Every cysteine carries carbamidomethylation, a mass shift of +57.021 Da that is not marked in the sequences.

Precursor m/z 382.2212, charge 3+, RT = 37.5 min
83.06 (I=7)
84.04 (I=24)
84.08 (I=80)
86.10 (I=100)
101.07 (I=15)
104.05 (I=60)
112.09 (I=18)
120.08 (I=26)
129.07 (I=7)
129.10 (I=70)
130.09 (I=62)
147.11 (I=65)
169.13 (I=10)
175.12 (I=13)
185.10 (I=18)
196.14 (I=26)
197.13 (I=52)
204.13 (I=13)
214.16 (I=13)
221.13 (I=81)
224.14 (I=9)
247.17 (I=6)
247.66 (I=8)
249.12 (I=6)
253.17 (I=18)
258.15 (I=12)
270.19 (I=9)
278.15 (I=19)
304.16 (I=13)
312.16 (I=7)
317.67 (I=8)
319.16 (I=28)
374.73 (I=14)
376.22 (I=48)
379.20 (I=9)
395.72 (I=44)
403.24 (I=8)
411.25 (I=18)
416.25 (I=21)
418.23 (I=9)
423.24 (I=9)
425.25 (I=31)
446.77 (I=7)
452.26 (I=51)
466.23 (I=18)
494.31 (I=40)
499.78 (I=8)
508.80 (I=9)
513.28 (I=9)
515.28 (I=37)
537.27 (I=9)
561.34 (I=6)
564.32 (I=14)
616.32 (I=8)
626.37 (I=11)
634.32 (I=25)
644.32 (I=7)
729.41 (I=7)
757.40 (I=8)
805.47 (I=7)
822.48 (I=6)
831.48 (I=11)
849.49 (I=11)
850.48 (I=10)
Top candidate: QLLRPASTMK
Confidence in the match: confident, 99%
Molecular formula: C49H89N15O14S; Calculated monoisotopic mass: 1143.6434 Da; Precursor mass error: -1.4 ppm; Share of listed intensity explained: 62%; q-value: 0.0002; From protein: D-alanyl-D-alanine carboxypeptidase/D-alanyl-D-alanine-endopeptidase (dacB, D8DYD1); Taxon: Segatella baroniae
Explained peaks:
83.06 (I=7) "n/a"
84.04 (I=24) "Q-NH3 immonium"
84.08 (I=80) "K-NH3 immonium"
86.10 (I=100) "L/I immonium"
101.07 (I=15) "a1"
104.05 (I=60) "M immonium"
112.09 (I=18) "R-NH3 immonium"
120.08 (I=26) "n/a"
129.07 (I=7) "n/a"
129.10 (I=70) "y1-H2O"
130.09 (I=62) "y1-NH3"
147.11 (I=65) "y1"
169.13 (I=10) "n/a"
175.12 (I=13) "n/a"
185.10 (I=18) "n/a"
196.14 (I=26) "n/a"
197.13 (I=52) "n/a"
204.13 (I=13) "n/a"
214.16 (I=13) "a2"
221.13 (I=81) "n/a"
224.14 (I=9) "b2-H2O"
247.17 (I=6) "b4-H2O++"
247.66 (I=8) "b4-NH3++"
249.12 (I=6) "n/a"
253.17 (I=18) "n/a"
258.15 (I=12) "n/a"
270.19 (I=9) "int. LR"
278.15 (I=19) "y2"
304.16 (I=13) "n/a"
312.16 (I=7) "n/a"
317.67 (I=8) "y6++"
319.16 (I=28) "n/a"
374.73 (I=14) "b7-H2O++"
376.22 (I=48) "p-H2O+++"
379.20 (I=9) "y3"
395.72 (I=44) "y7++"
403.24 (I=8) "n/a"
411.25 (I=18) "n/a"
416.25 (I=21) "n/a"
418.23 (I=9) "n/a"
423.24 (I=9) "n/a"
425.25 (I=31) "b8-H2O++"
446.77 (I=7) "n/a"
452.26 (I=51) "y8++"
466.23 (I=18) "y4"
494.31 (I=40) "b4-NH3"
499.78 (I=8) "b9++"
508.80 (I=9) "y9++"
513.28 (I=9) "n/a"
515.28 (I=37) "n/a"
537.27 (I=9) "y5"
561.34 (I=6) "n/a"
564.32 (I=14) "n/a"
616.32 (I=8) "n/a"
626.37 (I=11) "n/a"
634.32 (I=25) "y6"
644.32 (I=7) "n/a"
729.41 (I=7) "n/a"
757.40 (I=8) "n/a"
805.47 (I=7) "n/a"
822.48 (I=6) "n/a"
831.48 (I=11) "n/a"
849.49 (I=11) "b8-H2O"
850.48 (I=10) "b8-NH3"

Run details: The sample derives from Segatella baroniae B14. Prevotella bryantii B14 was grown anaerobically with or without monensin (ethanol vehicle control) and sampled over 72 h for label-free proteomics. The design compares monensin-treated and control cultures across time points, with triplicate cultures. Recorded for this sample: strain: B14; material: cells; medium: M2-B. Enzyme used for proteolysis: trypsin. Which instrument and fragmentation? Q Exactive HF and HCD.